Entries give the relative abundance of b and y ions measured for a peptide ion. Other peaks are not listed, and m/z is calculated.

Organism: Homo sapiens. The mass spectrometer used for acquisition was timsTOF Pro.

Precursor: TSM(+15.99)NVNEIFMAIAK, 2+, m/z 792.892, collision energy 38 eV
402.271; 8350 = y4
450.165; 10000 = b4
533.312; 9341 = y5
549.234; 6924 = b5
680.380; 9780 = y6
793.464; 9561 = y7
905.403; 4834 = b8
922.507; 7144 = y8
1036.550; 3186 = y9
1135.618; 7031 = y10
1249.661; 4834 = y11

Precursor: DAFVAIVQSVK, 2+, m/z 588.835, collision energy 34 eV
246.181; 800 = y2
333.213; 687 = y3
334.140; 1973 = b3
433.208; 1630 = b4
461.272; 2522 = y4
504.245; 869 = b5
560.340; 1919 = y5
617.329; 373 = b6
673.424; 4072 = y6
716.398; 412 = b7
744.461; 10000 = y7
843.530; 2031 = y8
990.598; 486 = y9

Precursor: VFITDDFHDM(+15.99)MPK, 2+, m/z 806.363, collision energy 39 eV
244.166; 5425 = y2
247.144; 4634 = b2
360.228; 7568 = b3
375.206; 6270 = y3
461.276; 4067 = b4
522.241; 3503 = y4
576.303; 5029 = b5
637.268; 4463 = y5
691.330; 2260 = b6
774.327; 9717 = y6
838.398; 5479 = b7
921.396; 4238 = y7
1036.423; 3276 = y8
1090.484; 1808 = b9
1151.450; 5083 = y9
1237.519; 5649 = b10
1252.497; 10000 = y10
1365.581; 1864 = y11
1368.560; 4294 = b11

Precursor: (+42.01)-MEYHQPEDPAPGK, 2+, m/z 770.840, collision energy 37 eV
204.134; 5962 = y2
301.187; 4424 = y3
466.164; 4761 = b3
469.277; 5386 = y5
603.223; 3557 = b4
731.282; 3845 = b5
810.399; 10000 = y8
938.458; 4856 = y9
957.377; 4568 = b7
1072.404; 3701 = b8
1240.494; 3318 = b10

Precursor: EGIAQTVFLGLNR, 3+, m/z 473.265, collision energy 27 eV
300.155; 8794 = b3
371.193; 3875 = b4
459.267; 8901 = y4
460.272; 6333 = y8 2+
499.251; 4868 = b5
572.352; 10000 = y5
600.299; 3298 = b6
699.367; 5024 = b7
719.420; 6699 = y6
818.488; 2408 = y7
919.536; 2878 = y8

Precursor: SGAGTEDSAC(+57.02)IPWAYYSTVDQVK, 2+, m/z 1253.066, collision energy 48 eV
374.240; 10000 = y3
489.267; 3979 = y4
618.237; 3298 = b7
689.383; 5132 = y6
776.306; 2146 = b9
936.336; 2827 = b10
939.478; 2251 = y8
1049.420; 4763 = b11
1173.579; 3037 = y10

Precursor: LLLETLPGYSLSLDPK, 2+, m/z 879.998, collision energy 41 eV
469.302; 8442 = b4
570.350; 9268 = b5
683.434; 10000 = b6
759.425; 4128 = y7
922.488; 5869 = y8
1076.562; 9907 = y10
1189.646; 6606 = y11
1515.830; 3669 = b14
1532.821; 2568 = y14

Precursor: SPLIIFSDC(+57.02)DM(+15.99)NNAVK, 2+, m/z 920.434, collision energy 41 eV
298.176; 6152 = b3
317.218; 6729 = y3
411.260; 5898 = b4
431.261; 2886 = y4
524.344; 4358 = b5
545.304; 5640 = y5
671.413; 3142 = b6
692.340; 5640 = y6
758.445; 4487 = b7
807.367; 6025 = y7
873.472; 3911 = b8
967.397; 4358 = y8
1082.424; 6216 = y9
1169.456; 10000 = y10
1316.525; 3333 = y11
1409.608; 3142 = b12
1429.609; 7178 = y12
1523.651; 2949 = b13

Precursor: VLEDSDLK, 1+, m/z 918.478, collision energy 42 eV
457.229; 5054 = b4
462.256; 5566 = y4
544.261; 5669 = b5
577.283; 5771 = y5
659.288; 6084 = b6
706.325; 9692 = y6
772.372; 10000 = b7
819.409; 7734 = y7

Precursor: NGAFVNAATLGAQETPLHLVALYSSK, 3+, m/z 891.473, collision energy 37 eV
243.109; 5894 = b3
321.177; 5039 = y3
390.177; 6357 = b4
489.246; 5347 = b5
603.289; 6045 = b6
614.358; 10000 = y11 2+
668.361; 9844 = y6
674.326; 3799 = b7
745.363; 4573 = b8
767.430; 4883 = y7
846.410; 2480 = b9
857.462; 6514 = y16 2+
914.004; 7598 = y17 2+
964.528; 7983 = y18 2+
1000.047; 3721 = y19 2+
1035.565; 8218 = y20 2+
1092.587; 8994 = y21 2+
1142.121; 9146 = y22 2+
1215.655; 6357 = y23 2+
1227.710; 3489 = y11
1328.757; 2947 = y12

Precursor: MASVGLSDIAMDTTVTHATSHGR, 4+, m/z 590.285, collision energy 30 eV
369.199; 4832 = y3
383.191; 5762 = y7 2+
433.715; 3792 = y8 2+
446.207; 2788 = b5
456.231; 7437 = y4
483.249; 4275 = y9 2+
533.773; 2715 = y10 2+
557.279; 3235 = y5
559.291; 3235 = b6
584.297; 3494 = y11 2+
628.316; 7769 = y6
641.810; 8291 = y12 2+
646.323; 5020 = b7
707.331; 5537 = y13 2+
742.849; 10000 = y14 2+
761.350; 4832 = b8
765.375; 5615 = y7
799.391; 1672 = y15 2+
856.905; 3494 = y16 2+
866.423; 8848 = y8
874.434; 1263 = b9
900.421; 930 = y17 2+
901.427; 2825 = b18 2+
945.471; 2305 = b10
956.963; 3049 = y18 2+
965.491; 2788 = y9
985.473; 4387 = y19 2+
1066.539; 2045 = y10
1167.587; 2825 = y11
1282.613; 1934 = y12

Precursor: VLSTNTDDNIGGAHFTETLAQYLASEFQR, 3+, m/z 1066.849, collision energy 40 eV
450.246; 6465 = y3
666.321; 5640 = y5
698.329; 10000 = b14 2+
737.358; 3909 = y6
850.442; 4661 = y7
960.427; 6392 = b9
970.979; 5640 = y16 2+
993.974; 4060 = b19 2+
1013.505; 6016 = y8
1029.492; 4285 = b20 2+
1063.519; 9775 = y19 2+
1175.053; 3083 = b22 2+
1212.601; 5186 = y10
1267.114; 9551 = b24 2+

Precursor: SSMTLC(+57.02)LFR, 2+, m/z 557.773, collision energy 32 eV
595.302; 6587 = y4
708.386; 10000 = y5
809.434; 3972 = y6
940.474; 2009 = y7
1027.506; 2336 = y8

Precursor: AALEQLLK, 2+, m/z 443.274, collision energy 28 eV
373.281; 10000 = y3
385.208; 6616 = b4
501.340; 4661 = y4
630.382; 6167 = y5
743.466; 4587 = y6
814.503; 5112 = y7